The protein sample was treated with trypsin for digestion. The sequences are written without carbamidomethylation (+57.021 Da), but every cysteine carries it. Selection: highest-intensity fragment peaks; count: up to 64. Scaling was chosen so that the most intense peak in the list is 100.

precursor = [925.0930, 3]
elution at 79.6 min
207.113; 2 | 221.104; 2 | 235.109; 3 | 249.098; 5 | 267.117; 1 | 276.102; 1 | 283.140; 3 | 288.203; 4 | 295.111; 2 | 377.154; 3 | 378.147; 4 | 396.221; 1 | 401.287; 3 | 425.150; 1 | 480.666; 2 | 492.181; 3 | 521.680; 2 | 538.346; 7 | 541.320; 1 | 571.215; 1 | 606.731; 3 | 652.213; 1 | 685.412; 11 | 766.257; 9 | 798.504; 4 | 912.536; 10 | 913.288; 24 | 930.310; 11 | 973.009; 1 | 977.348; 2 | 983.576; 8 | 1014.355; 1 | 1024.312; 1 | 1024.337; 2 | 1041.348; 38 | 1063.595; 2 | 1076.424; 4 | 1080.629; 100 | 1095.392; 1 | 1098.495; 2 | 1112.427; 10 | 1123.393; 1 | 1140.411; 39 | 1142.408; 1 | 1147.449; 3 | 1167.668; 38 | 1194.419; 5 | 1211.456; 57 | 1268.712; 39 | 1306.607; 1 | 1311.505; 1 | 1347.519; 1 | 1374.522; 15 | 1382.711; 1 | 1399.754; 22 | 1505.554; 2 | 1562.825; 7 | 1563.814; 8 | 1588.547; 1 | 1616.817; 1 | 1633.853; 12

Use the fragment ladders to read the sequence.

For the precursor at m/z 925.0930 in charge state 3+, the neutral mass is 2772.257 Da.

Series: y; read from: C-terminus; start: water plus a proton (19.018):
y2 288.203: +269.185 = tentatively L/I + R, order unknown
y3 401.287: +113.084 = L/I
y4 538.346: +137.059 = H
y5 685.412: +147.066 = F
y6 798.504: +113.092 = L/I
y7 912.536: +114.032 = N
y8 983.576: +71.040 = A
y9 1080.629: +97.053 = P
y10 1167.668: +87.039 = S
y11 1268.712: +101.044 = T
y12 1399.754: +131.042 = M
y13 1562.825: +163.071 = Y
y14 1633.853: +71.028 = A
Step from the last y ion to MH+: 1139.41 = a gap, left open

In the b series, reading runs from the N-terminus and begins at a proton (1.007):
b2 249.098: +248.091 = tentatively M(+15.99) + T, order unknown
b3 377.154: +128.056 = Q
b4 492.181: +115.027 = D
b5 652.213: +160.032 = C(+57.02)
b6 766.257: +114.044 = N
b7 913.288: +147.031 = M(+15.99)
b8 1041.348: +128.060 = Q
b9 1140.411: +99.063 = V
b10 1211.456: +71.045 = A
b11 1374.522: +163.066 = Y
b12 1505.554: +131.032 = M

These steps get as far as <gap 248.091>QDCNM(+15.99)QVAYMTSPANLFHL<gap 269.185>, leaving the gaps open. L stands for leucine or isoleucine, which have the same mass.

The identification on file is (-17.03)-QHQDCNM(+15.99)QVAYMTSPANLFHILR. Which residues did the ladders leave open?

248.091 Da is (-17.03)-QH, whose residues add up to 248.091.
269.185 Da is LR, whose residues add up to 269.185.
The whole peptide comes to 2772.257 Da, against 2772.257 measured.

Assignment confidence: 99%
Peak assignments: {"int(AY-CO)": 207.113, "a2": 221.104, "int(AY)": 235.109, "b2": 249.098, "int(YM-CO)": 267.117, "int(M(+15.99)Q)": 276.102, "int(PAN)": 283.140, "y2": 288.203, "int(YM)": 295.111, "b3": 377.154, "int(PANL)": 396.221, "y3": 401.287, "b4": 492.181, "y4": 538.346, "b5": 652.213, "y5": 685.412, "b6": 766.257, "y6": 798.504, "y7": 912.536, "b7": 913.288, "b8-CH4SO": 977.348, "y8": 983.576, "b8-NH3": 1024.337, "b8": 1041.348, "y9-NH3": 1063.595, "b9-CH4SO": 1076.424, "y9": 1080.629, "a9": 1112.427, "b9-NH3": 1123.393, "b9": 1140.411, "y10": 1167.668, "b10-NH3": 1194.419, "b10": 1211.456, "y11": 1268.712, "b11": 1374.522, "y12-NH3": 1382.711, "y12": 1399.754, "b12": 1505.554, "y13": 1562.825, "y14-NH3": 1616.817, "y14": 1633.853}